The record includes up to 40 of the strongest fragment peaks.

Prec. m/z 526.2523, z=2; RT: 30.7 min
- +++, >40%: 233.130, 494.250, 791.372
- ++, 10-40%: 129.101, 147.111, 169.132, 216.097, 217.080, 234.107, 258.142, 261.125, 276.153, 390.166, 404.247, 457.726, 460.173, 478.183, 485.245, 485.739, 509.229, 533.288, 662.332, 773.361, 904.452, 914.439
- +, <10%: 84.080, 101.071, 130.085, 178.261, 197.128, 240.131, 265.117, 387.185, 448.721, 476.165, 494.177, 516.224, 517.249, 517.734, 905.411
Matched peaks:
- 494.250: prec-CH4SO++
- 791.372: y6
- 233.130: a2
- 261.125: b2
- 662.332: y5
- 129.101: y1-H2O
- 773.361: y6-H2O
- 904.452: y7
- 404.247: y3
- 147.111: y1
- 276.153: y2
- 533.288: y4
- 390.166: b3
- 258.142: y2-H2O
- 130.085: y1-NH3
- 387.185: y6-H2O++
- 197.128: b2-CH4SO
- 517.734: prec-NH3++
- 516.224: internal EEEK
- 84.080: imm K-NH3
Likeliest peptide: M[Oxidation]IEEEKEK
Assignment confidence: confident, 99%
Other candidates: nothing close
PTMs: oxidation on M1; Bond coverage: 7 of 7; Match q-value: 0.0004; Order not shown by the fragments: none

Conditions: Sample conditions: organism: Saccharomyces cerevisiae. Proteins were digested with trypsin. Fragmentation = HCD.